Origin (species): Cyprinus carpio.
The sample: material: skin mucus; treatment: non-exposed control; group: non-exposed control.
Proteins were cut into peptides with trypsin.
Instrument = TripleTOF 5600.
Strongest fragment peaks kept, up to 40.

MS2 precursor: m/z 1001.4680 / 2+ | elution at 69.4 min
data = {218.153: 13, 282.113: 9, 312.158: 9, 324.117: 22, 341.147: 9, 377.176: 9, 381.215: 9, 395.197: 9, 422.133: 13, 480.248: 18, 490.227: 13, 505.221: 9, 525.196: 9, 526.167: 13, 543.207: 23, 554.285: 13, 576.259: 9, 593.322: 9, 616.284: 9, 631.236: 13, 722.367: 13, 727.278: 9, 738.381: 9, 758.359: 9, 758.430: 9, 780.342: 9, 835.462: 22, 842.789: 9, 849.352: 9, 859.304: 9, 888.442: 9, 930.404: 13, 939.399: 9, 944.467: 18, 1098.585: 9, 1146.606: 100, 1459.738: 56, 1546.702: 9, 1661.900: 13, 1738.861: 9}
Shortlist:
1. NPEDSPSEPDVLEIDFAK | 99%
Mods: none; Elemental formula: C87H132N20O34; Mass error: -0.0 ppm; Backbone bonds with an ion: 8 of 17; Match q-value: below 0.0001
Peak labels:
1146.606	y10
1459.738	y13
543.207	b5
835.462	y7
324.117	b3-NH3
480.248	y4
218.153	y2
554.285	internal PDVLE
722.367	y6
312.158	internal PDV
341.147	b3
525.196	b5-H2O
593.322	y5